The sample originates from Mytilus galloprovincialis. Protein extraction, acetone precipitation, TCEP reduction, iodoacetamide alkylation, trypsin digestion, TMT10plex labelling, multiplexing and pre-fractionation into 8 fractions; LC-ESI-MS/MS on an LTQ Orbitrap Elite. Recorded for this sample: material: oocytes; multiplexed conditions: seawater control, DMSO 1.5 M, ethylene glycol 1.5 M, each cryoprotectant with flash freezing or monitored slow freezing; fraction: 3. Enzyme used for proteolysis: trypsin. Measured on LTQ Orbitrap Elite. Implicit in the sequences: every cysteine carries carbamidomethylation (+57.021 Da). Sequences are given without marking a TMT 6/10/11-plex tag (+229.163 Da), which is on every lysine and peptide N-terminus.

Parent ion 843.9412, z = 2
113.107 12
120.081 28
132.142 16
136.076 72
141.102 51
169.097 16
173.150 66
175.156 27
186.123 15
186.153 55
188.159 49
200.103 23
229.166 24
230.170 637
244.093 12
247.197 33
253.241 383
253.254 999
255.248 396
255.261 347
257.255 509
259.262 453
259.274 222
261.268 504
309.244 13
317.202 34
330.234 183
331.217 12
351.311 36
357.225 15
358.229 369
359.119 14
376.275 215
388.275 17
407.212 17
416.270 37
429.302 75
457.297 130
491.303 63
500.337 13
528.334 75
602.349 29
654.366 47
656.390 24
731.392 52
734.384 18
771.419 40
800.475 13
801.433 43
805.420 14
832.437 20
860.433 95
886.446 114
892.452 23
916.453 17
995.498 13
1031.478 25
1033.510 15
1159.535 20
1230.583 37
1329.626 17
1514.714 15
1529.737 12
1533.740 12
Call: QVAQDDFYDK
Assignment confidence: 99%
Modified residues: only the fixed ones; Formula: C70[13C]8H117N15[15N]2O24; Calculated monoisotopic mass: 1685.8666 Da; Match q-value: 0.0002; Measured neutral mass: 1685.868 Da; Residues whose order the peaks leave open: none
Fragment assignments: 230.170 is cleaved tag | 358.229 is b1 | 376.275 is y1 | 330.234 is a1 | 457.297 is b2 | 886.446 is b6 | 429.302 is a2 | 528.334 is b3 | 136.076 is Imm-Y | 491.303 is y2 | 654.366 is y3 | 801.433 is y4 | 771.419 is b5 | 1230.583 is y8 | 120.081 is Imm-F | 1031.478 is y6 | 656.390 is b4 | 1159.535 is y7 | 916.453 is y5 | 1033.510 is b7 | 359.119 is int(QDD) | 500.337 is a3